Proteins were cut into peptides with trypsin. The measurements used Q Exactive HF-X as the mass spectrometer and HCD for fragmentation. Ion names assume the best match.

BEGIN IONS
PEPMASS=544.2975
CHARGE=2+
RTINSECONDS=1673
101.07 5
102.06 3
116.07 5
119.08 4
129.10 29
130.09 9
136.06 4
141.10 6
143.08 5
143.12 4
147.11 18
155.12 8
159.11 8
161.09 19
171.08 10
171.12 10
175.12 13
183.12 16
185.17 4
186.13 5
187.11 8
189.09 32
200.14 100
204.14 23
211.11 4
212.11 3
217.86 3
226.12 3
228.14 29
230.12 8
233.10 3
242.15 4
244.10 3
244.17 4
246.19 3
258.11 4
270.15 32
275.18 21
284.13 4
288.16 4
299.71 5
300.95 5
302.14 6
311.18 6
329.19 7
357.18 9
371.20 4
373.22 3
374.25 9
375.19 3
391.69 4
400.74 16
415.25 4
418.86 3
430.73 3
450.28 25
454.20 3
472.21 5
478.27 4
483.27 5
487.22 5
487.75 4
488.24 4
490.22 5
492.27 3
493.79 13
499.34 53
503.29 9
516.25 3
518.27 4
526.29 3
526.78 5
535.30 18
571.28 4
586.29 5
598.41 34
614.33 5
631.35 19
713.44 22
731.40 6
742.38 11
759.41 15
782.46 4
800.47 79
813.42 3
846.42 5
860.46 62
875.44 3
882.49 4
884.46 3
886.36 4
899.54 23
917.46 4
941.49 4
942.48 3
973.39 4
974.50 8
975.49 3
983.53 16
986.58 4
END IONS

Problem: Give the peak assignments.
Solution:
a2: 200.14
y8: 860.46
b2: 228.14
y1-H2O: 129.10
y2: 204.14
y3: 275.18
y6: 631.35
p-H2O++: 535.30
y1: 147.11
y7: 759.41
y7-NH3: 742.38
internal-QEV: 357.18
y5: 503.29
y4: 374.25
y1-NH3: 130.09
y2-NH3: 187.11
b3: 329.19
b3-H2O: 311.18
y2-H2O: 186.13
y6-NH3: 614.33
internal-TQQE: 487.22
imm. Q: 101.07
b9: 941.49
b2-NH3: 211.11
y7-H2O++: 371.20
y9-H2O++: 478.27
b8: 884.46
imm. E: 102.06
y8++: 430.73
b7: 813.42

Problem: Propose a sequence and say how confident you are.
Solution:
- NLTQQEVAGK | 0.99

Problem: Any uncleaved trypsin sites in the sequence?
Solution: No missed sites.